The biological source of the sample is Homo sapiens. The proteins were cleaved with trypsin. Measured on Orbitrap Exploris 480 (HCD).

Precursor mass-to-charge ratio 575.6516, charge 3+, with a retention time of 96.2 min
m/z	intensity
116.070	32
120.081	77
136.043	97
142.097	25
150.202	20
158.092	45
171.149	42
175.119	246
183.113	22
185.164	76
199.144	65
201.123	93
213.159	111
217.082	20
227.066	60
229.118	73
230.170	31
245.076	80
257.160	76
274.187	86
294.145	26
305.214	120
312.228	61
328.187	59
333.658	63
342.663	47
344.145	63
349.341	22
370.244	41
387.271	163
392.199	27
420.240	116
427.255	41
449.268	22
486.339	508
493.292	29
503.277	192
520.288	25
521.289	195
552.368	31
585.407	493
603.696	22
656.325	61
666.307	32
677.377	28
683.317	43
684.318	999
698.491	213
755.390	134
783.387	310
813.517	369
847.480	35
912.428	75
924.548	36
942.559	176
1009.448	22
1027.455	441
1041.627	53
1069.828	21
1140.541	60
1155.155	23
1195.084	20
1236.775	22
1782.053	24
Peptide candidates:
  [+304.2071]-DTM[+31.9898]VEDLVVLVR: 0.90
Modifications: a TMTpro tag on the N-terminus and dioxidation on M3
Formula: C68[13C]7H130N16[15N]2O25S
Theoretical neutral mass: 1723.9351 Da
Mass error: -1.2 ppm
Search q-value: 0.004
Protein match: Complement component C8 beta chain (C8B, P07358)
Neutral mass: 1723.933 Da
Interpreted peaks: y1 +R = 175.119, y2 +V = 274.187, y3 +L = 387.271, y4 +V = 486.339, y5 +V = 585.407, y6 +L = 698.491, y7 +D = 813.517, y8 +E = 942.559, y9 +V = 1041.627, b1 +[+304.2071]-D = 420.240, b2 +T = 521.289, b3 +M[+31.9898] = 684.318, b4 +V = 783.387, b5 +E = 912.428, b6 +D = 1027.455, b7 +L = 1140.541, y1-NH3 = 158.092, y2-NH3 = 257.160, y3-NH3 = 370.244, y8-H2O = 924.548, b2-H2O = 503.277, b3-H2O = 666.307, b6-H2O = 1009.448, a2 = 493.292, a3 = 656.325, a4 = 755.390, internal-VV-CO = 171.149, internal-LV-CO = 185.164, internal-VV = 199.144, internal-VE-CO = 201.123, internal-LV = 213.159, internal-ED-CO = 217.082, internal-ED-H2O = 227.066, internal-VE = 229.118, internal-ED = 245.076, internal-LVV = 312.228, internal-DLV = 328.187, internal-VED = 344.145, internal-DLVV = 427.255, cleaved tag = 305.214